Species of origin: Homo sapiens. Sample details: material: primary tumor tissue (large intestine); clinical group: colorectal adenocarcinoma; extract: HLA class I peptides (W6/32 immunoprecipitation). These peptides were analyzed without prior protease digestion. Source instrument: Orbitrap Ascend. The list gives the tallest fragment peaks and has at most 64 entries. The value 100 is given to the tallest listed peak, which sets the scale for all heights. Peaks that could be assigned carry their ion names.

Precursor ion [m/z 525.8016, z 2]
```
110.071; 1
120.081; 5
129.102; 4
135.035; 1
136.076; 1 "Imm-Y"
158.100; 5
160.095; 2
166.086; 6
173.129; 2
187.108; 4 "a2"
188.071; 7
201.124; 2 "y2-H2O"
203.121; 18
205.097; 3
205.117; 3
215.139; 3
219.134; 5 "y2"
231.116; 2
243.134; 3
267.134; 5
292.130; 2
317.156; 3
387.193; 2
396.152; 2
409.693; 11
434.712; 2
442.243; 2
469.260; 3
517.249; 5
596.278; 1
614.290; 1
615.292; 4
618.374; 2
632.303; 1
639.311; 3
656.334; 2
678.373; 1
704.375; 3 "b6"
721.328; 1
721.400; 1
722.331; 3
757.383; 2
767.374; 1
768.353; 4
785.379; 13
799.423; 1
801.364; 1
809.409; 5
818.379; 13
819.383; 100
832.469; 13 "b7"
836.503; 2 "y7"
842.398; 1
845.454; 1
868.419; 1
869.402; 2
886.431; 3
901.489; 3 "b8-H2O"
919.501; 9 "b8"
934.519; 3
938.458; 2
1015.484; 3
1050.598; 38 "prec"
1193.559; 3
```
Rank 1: DVVRAYKSL 90%
PTMs: none | Precursor error: +1.6 ppm | Intensity explained: 22% | Cleavages seen: 4 of 8 | Species: Homo sapiens | Precursor neutral mass: 1049.589 Da | Order taken from the database: D1-V2, V3-Y6